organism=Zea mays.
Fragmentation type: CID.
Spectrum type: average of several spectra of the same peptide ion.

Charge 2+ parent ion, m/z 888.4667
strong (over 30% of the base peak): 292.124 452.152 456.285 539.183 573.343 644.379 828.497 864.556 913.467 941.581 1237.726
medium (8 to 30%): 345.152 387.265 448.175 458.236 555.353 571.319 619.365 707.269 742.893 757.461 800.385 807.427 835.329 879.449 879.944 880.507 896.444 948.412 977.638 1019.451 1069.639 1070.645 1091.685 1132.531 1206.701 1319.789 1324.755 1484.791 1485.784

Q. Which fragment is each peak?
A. 387.265 -> y3 +VLR, 573.343 -> y4 +W, 644.379 -> y5 +A, 757.461 -> y6 +L, 828.497 -> y7 +A, 941.581 -> y8 +L, 1069.639 -> y9 +Q, 1237.726 -> y11 +PA, 619.365 -> y11++, 1324.755 -> y12 +S, 1484.791 -> y13 +C(+57.02), 742.893 -> y13++, 292.124 -> b2 +YQ, 452.152 -> b3 +C(+57.02), 539.183 -> b4 +S, 707.269 -> b6 +PA, 835.329 -> b7 +Q, 948.412 -> b8 +L, 1019.451 -> b9 +A, 1132.531 -> b10 +L, 879.449 -> precursor-H2O++, 879.944 -> precursor-NH3++, 1070.645 -> y9 M+1, 1485.784 -> y13 M+1

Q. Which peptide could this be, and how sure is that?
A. YQC(+57.02)SPAQLALAWVLR
Est. probability: 0.99

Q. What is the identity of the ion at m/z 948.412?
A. The ion b8 accounts for m/z 948.412: the first 8 residues (YQCSPAQL), charge 1+.

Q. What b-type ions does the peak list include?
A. b2, b3, b4, b6, b7, b8, b9 and b10.

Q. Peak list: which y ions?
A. y3, y4, y5, y6, y7, y8, y9, y11, y12 and y13.